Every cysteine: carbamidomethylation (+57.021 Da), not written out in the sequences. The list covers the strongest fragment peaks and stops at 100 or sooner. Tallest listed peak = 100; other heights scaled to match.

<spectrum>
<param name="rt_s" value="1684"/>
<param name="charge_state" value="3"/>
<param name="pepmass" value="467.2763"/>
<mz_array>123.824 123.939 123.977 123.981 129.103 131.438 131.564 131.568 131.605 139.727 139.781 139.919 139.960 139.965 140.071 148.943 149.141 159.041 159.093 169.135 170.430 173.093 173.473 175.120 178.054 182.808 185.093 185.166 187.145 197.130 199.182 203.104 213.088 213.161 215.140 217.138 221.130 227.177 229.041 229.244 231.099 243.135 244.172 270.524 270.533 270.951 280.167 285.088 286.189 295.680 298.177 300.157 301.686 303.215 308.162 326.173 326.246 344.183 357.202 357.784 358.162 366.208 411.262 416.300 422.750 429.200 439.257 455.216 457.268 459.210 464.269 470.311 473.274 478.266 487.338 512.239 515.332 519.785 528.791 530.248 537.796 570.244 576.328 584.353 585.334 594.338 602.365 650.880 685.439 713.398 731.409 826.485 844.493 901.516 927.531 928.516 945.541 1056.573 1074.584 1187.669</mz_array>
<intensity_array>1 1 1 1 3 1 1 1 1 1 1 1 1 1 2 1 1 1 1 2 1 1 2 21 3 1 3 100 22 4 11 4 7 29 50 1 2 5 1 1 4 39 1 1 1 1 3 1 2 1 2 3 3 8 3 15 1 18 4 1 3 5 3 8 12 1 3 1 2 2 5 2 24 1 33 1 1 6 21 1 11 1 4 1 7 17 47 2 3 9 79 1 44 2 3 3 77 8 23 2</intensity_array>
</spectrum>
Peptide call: VILETLEDALKR - 0.99
Calculated mass: 1398.8082 Da
Mass error: -0.8 ppm
From protein: 3-oxoacyl-(Acyl-carrier-protein) synthase, KASII (KsCSTR_20960, A0A6G7GPN6)
Residues: 238-249
Neutral mass: 1398.807 Da
Termini: one end was not made by the enzyme
Stretches of unproven order: none
Matched peaks: 175.120 is y1, 185.166 is a2, 187.145 is TL-CO internal, 197.130 is TL-H2O internal, 199.182 is IL-CO internal, 203.104 is ET-CO internal, 213.088 is ET-H2O internal, 213.161 is b2, 215.140 is TL internal, 227.177 is IL internal, 231.099 is ET internal, 243.135 is LE internal, 244.172 is y4^2+, 286.189 is y2-NH3, 300.157 is DAL internal, 301.686 is y5^2+, 303.215 is y2, 326.173 is LET-H2O internal, 326.246 is b3, 344.183 is LET internal, 357.202 is y6-H2O^2+, 358.162 is LED internal, 366.208 is y6^2+, 416.300 is y3, 422.750 is y7^2+, 429.200 is LEDA internal, 457.268 is ILET internal, 459.210 is TLED internal, 464.269 is y8-H2O^2+, 470.311 is y4-NH3, 473.274 is y8^2+, 487.338 is y4, 528.791 is y9-H2O^2+, 537.796 is y9^2+, 584.353 is y5-H2O, 585.334 is y5-NH3, 594.338 is y10^2+, 602.365 is y5, 650.880 is y11^2+, 713.398 is y6-H2O, 731.409 is y6, 826.485 is y7-H2O, 844.493 is y7, 927.531 is y8-H2O, 928.516 is y8-NH3, 945.541 is y8, 1056.573 is y9-H2O, 1074.584 is y9, 1187.669 is y10

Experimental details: The specimen is from Candidatus Kuenenia stuttgartensis. Sample conditions: run type: fraction series; strain: CSTR1; material: cell extract; extract: size exclusion fraction F17 (0.5 mL); fraction: F17. The enzyme used for digestion was trypsin. These are HCD spectra acquired on Orbitrap Fusion.